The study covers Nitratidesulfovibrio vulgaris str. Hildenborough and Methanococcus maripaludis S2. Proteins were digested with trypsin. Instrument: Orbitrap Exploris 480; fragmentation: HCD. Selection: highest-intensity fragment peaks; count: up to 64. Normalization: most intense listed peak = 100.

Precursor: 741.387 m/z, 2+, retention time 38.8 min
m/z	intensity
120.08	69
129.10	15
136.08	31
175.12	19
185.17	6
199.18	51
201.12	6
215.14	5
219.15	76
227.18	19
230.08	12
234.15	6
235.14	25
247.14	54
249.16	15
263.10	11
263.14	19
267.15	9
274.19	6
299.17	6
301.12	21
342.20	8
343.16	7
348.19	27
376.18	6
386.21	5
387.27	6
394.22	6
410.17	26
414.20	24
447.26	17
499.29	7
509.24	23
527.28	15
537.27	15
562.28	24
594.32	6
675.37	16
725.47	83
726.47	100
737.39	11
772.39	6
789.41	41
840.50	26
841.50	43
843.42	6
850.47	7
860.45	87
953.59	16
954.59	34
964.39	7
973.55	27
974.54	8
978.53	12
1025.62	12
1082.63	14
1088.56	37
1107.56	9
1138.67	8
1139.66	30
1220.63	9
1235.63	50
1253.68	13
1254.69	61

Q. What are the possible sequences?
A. VFFDIANLDVNSK
Posterior probability: 99%

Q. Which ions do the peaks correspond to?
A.
  860.45 y8
  219.15 a2
  120.08 imm F
  247.14 b2
  1235.63 y11
  789.41 y7
  1088.56 y10
  348.19 y3
  410.17 int(FFD)
  562.28 y5
  414.20 int(DIAN)
  509.24 b4
  447.26 y4
  675.37 y6
  129.10 y1-H2O
  234.15 y2
  772.39 y7-NH3
  394.22 b3
  843.42 y8-NH3
  299.17 int(IAN)
  386.21 y7-H2O²⁺
Likely co-fragmented peptide: YVIEGALSIKDQF (2+, m/z 741.90): b2 263.14, y4 537.27, y6 737.39, y7 850.47, y9 978.53, y10 1107.56